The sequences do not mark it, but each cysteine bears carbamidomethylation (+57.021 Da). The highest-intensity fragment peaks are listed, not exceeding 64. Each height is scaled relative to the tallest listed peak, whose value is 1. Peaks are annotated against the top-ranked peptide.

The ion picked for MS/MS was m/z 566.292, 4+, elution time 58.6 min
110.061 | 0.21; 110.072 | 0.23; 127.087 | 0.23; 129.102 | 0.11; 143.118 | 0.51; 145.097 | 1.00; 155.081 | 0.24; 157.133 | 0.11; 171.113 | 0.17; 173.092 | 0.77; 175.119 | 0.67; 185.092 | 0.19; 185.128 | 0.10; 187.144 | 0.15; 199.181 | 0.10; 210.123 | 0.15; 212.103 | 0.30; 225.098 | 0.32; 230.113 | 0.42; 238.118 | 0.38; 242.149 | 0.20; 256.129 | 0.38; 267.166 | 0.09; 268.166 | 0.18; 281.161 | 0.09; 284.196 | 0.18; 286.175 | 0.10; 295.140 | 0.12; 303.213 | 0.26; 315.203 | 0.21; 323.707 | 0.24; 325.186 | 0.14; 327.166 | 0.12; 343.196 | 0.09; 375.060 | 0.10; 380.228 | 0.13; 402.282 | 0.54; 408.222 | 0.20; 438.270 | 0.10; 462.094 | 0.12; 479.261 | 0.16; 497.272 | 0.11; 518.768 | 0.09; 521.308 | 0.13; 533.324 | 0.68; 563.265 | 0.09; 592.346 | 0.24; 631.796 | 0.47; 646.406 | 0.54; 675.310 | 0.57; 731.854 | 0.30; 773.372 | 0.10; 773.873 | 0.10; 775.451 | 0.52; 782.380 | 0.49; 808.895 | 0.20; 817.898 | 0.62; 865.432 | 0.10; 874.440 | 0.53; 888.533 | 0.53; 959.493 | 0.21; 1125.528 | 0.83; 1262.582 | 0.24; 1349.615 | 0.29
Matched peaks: y1 175.119, y15++ 817.898, y16++ 874.440, y14-NH3++ 773.873, y15-H2O++ 808.895
Match: WVTQIATTPQFPDMILSASR
Assignment confidence: weak, 60%
Other candidates: something unlisted (weak, 40%)
Precursor neutral mass: 2261.139 Da

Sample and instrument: Species of origin: Homo sapiens. The data were collected using HCD fragmentation.